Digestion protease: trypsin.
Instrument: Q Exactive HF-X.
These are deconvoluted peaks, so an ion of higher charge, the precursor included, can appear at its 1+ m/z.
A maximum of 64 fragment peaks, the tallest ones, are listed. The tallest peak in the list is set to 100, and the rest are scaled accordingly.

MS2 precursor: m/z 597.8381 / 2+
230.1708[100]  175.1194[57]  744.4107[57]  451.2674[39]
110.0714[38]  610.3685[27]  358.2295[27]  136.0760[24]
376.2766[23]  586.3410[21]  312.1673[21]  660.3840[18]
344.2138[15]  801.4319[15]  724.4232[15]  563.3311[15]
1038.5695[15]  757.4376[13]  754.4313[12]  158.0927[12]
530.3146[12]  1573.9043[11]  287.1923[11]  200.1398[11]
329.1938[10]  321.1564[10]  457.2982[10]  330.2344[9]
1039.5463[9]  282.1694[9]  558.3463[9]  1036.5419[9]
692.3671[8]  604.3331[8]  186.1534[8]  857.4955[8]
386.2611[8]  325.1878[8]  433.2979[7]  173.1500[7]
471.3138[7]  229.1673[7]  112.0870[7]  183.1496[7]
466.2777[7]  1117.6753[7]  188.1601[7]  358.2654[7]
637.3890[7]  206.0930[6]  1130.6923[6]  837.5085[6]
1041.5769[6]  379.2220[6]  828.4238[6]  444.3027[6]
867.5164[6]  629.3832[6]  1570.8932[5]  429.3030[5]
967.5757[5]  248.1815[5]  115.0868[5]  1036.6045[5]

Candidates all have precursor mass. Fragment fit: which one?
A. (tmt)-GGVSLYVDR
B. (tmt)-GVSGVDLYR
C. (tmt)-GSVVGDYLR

(tmt)-GVSGVDLYR (B).

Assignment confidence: confident, 99%
Fragment ions: [(175.1194, "y1"), (451.2674, "y3"), (287.1923, "b1"), (386.2611, "b2"), (530.3146, "b4"), (629.3832, "b5"), (744.4107, "b6"), (857.4955, "b7"), (158.0927, "y1-NH3"), (321.1564, "y2-NH3"), (358.2654, "a2"), (112.0870, "imm(R-NH3)"), (136.0760, "imm(Y)"), (230.1708, "cleaved tag")]